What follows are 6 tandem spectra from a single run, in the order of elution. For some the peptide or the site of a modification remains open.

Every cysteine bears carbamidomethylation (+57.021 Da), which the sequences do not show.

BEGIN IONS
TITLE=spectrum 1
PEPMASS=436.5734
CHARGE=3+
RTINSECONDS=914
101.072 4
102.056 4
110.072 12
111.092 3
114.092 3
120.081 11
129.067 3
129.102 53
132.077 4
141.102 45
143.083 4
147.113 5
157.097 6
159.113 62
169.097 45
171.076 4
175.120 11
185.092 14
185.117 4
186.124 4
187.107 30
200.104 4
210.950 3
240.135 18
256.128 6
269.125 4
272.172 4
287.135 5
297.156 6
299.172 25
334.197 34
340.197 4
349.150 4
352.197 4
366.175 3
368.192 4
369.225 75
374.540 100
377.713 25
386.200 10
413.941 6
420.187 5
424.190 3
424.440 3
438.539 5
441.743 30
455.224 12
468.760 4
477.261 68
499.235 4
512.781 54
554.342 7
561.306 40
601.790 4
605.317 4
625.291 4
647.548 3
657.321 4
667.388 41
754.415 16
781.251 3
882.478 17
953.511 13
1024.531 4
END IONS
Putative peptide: unassigned

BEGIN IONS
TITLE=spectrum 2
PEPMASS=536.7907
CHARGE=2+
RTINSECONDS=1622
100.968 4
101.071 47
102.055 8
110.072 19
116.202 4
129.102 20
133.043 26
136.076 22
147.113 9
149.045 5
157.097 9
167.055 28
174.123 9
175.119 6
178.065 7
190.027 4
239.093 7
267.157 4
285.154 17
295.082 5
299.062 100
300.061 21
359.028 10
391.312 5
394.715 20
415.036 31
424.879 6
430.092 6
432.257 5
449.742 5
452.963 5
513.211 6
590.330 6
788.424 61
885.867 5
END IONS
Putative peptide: VGQPTGTGSIR
Confidence: probable, 95%
Share of listed intensity explained: 36% | Bonds covered: 6 of 10 | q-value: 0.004 | Protein's organism: Macaca mulatta
Fragment matches:
ion	m/z
y1	175.12
y4	432.26
y5++	267.16
y6	590.33
y8	788.42
y8++	394.72
b2	157.10
b3	285.15
y9-H2O++	449.74
a2	129.10
imm(Q)	101.07

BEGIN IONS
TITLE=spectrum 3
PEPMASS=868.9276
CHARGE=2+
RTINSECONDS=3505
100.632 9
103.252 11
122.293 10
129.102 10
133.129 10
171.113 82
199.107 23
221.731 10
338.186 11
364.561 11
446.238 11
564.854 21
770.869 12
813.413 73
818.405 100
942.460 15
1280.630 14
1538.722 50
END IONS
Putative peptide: TPPGEELAEPQAAGGGQK
Confidence: probable, 90%
Share of listed intensity explained: 75% | Bonds covered: 5 of 17 | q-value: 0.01 | Protein's organism: Macaca mulatta
Fragment matches:
ion	m/z
y5	446.24
y9	813.41
y10	942.46
y16	1538.72
y17++	818.41
b2	199.11
y1-H2O	129.10
a2	171.11

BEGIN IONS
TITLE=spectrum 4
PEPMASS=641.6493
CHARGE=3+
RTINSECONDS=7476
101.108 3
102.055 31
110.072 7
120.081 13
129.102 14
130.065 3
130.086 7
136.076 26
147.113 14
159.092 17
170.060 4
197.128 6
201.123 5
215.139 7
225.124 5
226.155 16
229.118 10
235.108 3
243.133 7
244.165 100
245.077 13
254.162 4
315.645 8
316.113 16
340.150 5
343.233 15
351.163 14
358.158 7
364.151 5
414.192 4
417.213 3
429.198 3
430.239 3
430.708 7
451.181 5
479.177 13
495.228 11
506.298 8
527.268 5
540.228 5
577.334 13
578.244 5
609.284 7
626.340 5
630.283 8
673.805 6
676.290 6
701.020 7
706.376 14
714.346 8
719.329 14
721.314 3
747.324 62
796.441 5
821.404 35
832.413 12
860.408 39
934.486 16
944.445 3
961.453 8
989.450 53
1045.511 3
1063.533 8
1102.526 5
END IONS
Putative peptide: unknown

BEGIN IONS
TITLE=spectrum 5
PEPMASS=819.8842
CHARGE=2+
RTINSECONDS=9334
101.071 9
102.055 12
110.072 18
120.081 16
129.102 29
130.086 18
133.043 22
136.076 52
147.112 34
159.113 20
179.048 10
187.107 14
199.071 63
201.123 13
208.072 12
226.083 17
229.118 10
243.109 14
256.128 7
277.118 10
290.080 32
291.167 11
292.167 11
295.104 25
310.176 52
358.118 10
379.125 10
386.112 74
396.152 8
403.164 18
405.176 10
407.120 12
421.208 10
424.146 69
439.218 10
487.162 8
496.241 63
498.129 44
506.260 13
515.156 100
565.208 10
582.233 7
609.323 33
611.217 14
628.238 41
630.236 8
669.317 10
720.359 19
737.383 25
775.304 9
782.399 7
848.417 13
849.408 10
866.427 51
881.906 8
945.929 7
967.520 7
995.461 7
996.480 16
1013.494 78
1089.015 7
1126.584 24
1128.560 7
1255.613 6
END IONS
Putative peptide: unknown

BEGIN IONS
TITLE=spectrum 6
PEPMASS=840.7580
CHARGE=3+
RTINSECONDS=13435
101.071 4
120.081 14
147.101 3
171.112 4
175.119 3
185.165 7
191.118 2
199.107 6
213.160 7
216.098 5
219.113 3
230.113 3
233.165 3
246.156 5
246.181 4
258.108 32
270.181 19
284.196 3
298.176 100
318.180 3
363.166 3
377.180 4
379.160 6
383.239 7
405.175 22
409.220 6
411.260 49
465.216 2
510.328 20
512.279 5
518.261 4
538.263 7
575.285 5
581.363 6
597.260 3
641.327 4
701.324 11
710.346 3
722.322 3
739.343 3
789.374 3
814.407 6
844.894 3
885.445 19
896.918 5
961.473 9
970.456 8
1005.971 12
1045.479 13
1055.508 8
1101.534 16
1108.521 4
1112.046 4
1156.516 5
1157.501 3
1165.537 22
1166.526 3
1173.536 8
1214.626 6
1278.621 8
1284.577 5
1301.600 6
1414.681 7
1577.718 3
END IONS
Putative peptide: unassigned

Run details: Derived from Macaca mulatta. Conditions of this sample: material: cerebrospinal fluid. The proteins underwent trypsin digestion. Peptides were fragmented with HCD and the spectra were recorded on Q Exactive.